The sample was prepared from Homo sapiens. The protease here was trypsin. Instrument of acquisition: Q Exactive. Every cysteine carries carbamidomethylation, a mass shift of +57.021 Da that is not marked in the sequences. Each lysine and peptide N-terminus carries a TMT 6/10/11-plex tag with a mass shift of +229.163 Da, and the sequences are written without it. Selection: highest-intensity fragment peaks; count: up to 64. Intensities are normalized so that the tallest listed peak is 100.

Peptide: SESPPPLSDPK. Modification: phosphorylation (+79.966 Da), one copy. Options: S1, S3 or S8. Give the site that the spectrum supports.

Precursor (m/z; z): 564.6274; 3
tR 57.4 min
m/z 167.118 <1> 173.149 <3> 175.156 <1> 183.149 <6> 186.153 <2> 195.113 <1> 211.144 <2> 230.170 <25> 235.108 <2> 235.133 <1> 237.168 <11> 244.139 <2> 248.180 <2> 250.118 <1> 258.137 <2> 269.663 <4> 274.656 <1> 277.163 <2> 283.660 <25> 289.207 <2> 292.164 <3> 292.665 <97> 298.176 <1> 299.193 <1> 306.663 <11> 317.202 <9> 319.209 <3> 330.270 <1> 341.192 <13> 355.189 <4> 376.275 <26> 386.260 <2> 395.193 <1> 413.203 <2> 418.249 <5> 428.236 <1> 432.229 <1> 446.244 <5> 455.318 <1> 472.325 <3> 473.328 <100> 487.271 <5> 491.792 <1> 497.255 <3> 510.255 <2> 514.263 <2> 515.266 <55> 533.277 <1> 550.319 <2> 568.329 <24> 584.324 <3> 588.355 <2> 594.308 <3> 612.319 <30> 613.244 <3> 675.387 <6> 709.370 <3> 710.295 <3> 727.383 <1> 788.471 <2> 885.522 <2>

b1 at 317.202 and b2 at 446.244 can be explained by S3 but not by S1. Placement on S3 fits b3 at 613.244, y4 at 675.387 and b4 at 710.295; placement on S8 does not. It sits on S3: SES[Phospho]PPPLSDPK.

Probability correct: 99%
Ion assignments: 376.275: y1, 473.328: y2, 237.168: y2^2+, 588.355: y3, 675.387: y4, 788.471: y5, 885.522: y6, 491.792: y7^2+, 317.202: b1, 446.244: b2, 613.244: b3, 710.295: b4, 455.318: y2-18, 428.236: b2-18, 515.266: b3-98, 612.319: b4-98, 709.370: b5-98, 289.207: a1, 418.249: a2, 167.118: internal PP-28, 183.149: internal PL-28, 195.113: internal PP, 211.144: internal PL, 292.164: internal PPP, 298.176: internal PLS, 413.203: internal PLSD, 510.255: internal PPLSD, 230.170: whole tag